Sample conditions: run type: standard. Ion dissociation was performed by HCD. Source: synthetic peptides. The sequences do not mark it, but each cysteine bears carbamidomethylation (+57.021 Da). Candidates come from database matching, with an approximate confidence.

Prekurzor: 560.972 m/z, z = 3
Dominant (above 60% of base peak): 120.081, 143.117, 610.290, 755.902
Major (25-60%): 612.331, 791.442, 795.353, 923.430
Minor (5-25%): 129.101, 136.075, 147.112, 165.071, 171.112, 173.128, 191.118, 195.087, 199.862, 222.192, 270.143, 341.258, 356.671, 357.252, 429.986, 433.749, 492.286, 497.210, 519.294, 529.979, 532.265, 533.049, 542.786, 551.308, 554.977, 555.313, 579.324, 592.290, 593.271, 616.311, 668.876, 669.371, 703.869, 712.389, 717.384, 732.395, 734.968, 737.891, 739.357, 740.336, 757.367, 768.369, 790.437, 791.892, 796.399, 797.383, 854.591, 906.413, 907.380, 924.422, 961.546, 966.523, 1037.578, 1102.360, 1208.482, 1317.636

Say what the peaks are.
* 129.101 = y1-H2O
* 143.117 = a2
* 147.112 = y1
* 171.112 = b2
* 357.252 = y3
* 519.294 = y10++
* 554.977 = parent-H2O+++
* 555.313 = parent-H2O+++ 13C
* 612.331 = y11++
* 668.876 = y12++
* 703.869 = y13-NH3++
* 712.389 = y13++
* 755.902 = y14++
* 966.523 = y9
* 1037.578 = y10

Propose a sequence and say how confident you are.
GLSSLWAAVSSHQPIK (confidence 99%)